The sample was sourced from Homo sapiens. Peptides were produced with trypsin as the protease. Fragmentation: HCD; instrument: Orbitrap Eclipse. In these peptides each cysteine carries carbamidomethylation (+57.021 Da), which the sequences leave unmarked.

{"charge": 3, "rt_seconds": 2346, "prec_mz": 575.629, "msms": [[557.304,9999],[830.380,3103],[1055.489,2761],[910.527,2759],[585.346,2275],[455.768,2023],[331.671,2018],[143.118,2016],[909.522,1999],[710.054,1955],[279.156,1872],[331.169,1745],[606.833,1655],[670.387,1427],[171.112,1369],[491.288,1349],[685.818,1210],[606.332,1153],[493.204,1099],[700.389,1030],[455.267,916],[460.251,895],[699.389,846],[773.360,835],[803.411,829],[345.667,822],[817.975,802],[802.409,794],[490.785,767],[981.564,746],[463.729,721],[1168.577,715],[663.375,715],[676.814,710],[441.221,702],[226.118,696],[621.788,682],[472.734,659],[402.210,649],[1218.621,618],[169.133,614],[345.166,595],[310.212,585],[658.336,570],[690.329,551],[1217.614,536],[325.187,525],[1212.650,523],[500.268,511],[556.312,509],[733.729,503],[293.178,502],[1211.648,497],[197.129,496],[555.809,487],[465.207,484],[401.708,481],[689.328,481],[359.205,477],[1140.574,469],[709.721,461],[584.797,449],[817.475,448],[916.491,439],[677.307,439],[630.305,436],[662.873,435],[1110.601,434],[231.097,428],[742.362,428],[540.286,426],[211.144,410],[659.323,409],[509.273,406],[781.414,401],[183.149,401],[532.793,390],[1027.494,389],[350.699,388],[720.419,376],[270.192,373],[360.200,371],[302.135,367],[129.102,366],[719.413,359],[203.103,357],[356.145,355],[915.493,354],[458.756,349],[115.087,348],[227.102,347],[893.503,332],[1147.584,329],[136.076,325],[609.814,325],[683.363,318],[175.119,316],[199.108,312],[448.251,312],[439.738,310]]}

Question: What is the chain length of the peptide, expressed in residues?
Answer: Length: 15 residues.

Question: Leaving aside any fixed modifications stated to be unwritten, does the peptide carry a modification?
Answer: The answer is no.

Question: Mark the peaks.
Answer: 175.119 (y1); 359.205 (y3); 460.251 (y4); 557.304 (y5); 279.156 (y5 2+); 670.387 (y6); 448.251 (y8 2+); 270.192 (b2); 658.336 (b5); 773.360 (b6); 830.380 (b7); 1055.489 (b9); 1168.577 (b10); 584.797 (b10 2+); 781.414 (y7-NH3); 439.738 (y8-NH3 2+); 1027.494 (a9)

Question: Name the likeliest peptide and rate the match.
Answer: LRLCDDGPQLPTSPR (99%)
Probable co-eluting peptide: VAPEEHPVLLTEAPLNPKANR, 4+, precursor 574.57. Ions: 171.112 (b2); 360.200 (y3); 585.346 (y5); 699.389 (y6); 909.522 (y8)